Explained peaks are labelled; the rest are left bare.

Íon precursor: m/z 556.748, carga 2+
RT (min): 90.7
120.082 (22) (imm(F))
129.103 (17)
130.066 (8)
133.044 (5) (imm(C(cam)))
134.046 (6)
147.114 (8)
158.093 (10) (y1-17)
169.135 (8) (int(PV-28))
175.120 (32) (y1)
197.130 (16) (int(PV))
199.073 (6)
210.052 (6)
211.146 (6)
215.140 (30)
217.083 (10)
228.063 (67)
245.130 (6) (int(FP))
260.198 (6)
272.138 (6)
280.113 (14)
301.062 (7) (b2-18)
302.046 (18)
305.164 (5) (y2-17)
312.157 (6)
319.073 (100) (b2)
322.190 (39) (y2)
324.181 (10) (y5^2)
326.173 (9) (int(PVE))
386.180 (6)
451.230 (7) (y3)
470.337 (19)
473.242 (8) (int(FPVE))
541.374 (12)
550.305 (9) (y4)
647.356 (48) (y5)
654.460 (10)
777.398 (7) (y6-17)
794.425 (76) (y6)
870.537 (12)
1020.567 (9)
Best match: (carb)-DC(cam)FPVEFR
Certainty: favoured
Alternatives: -

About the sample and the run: Sample origin: Bombyx mori. The sample: material: whole animal; time: egg, freshly laid (white); stage: egg. The proteins had been digested by trypsin. Instrument and fragmentation method: Orbitrap Exploris 480, HCD.